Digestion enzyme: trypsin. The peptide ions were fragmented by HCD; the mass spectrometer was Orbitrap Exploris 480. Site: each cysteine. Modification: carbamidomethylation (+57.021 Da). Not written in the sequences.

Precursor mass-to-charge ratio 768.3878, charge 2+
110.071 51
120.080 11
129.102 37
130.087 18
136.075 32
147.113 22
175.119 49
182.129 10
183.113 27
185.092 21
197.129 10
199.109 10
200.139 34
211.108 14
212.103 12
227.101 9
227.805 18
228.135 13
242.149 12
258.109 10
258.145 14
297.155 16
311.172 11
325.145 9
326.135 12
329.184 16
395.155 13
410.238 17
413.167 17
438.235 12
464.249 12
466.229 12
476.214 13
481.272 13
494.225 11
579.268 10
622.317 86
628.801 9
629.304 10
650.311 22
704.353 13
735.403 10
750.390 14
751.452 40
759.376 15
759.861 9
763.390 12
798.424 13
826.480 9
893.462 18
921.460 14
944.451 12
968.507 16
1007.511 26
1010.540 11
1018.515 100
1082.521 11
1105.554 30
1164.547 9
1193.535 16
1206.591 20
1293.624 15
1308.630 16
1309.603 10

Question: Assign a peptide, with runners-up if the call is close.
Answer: QVDSVNGTLPSYQK
Confidence: 99%

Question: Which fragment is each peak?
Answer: y1-H2O (129.102), y1-NH3 (130.087), immonium Y (136.075), y1 (147.113), a2 (200.139), b2-NH3 (211.108), b2 (228.135), y2-NH3 (258.145), b3-H2O (325.145), b3-NH3 (326.135), b4-NH3 (413.167), y3 (438.235), internal PSYQ (476.214), y5 (622.317), y13(2+) (704.353), y6 (735.403), precursor-H2O(2+) (759.376), precursor-NH3(2+) (759.861), y8 (893.462), y9 (1007.511), y12 (1308.630)

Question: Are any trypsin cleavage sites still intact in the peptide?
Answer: There are none.

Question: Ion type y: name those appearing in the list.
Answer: y1, y3, y5, y6, y8, y9, y12 and y13.